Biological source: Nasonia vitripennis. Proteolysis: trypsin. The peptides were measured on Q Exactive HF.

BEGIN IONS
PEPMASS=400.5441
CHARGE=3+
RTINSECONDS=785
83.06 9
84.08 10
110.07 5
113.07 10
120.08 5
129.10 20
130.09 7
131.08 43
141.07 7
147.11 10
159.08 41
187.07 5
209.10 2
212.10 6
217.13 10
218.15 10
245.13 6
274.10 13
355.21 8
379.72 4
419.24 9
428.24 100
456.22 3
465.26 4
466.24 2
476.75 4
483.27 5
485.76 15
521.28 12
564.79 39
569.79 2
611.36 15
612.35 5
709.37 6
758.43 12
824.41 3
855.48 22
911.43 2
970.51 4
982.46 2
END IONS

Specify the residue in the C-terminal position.
The residue is lysine (K).

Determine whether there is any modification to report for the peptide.
No modifications to list.

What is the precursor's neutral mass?
In daltons, 1198.610, from (m/z − 1.00728) × 3.

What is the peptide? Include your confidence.
#1 ASADPFKQHAK	near certain

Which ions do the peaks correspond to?
147.11 (y1), 218.15 (y2), 355.21 (y3), 483.27 (y4), 611.36 (y5), 758.43 (y6), 379.72 (y6^2+), 855.48 (y7), 428.24 (y7^2+), 970.51 (y8), 485.76 (y8^2+), 521.28 (y9^2+), 564.79 (y10^2+), 159.08 (b2), 982.46 (b9), 129.10 (y1-18), 130.09 (y1-17), 465.26 (y4-18), 466.24 (y4-17), 476.75 (y8-18^2+), 141.07 (b2-18), 212.10 (b3-18), 131.08 (a2), 187.07 (internal AD), 209.10 (internal HA), 217.13 (internal PF-28), 245.13 (internal PF), 274.10 (internal SAD), 709.37 (internal PFKQHA), 84.08 (Imm-K-17), 110.07 (Imm-H), 120.08 (Imm-F)

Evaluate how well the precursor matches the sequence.
Calculation gives m/z 400.5438, hence an error of +0.8 ppm.

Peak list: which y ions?
y1, y2, y3, y4, y5, y6, y7, y8, y9 and y10.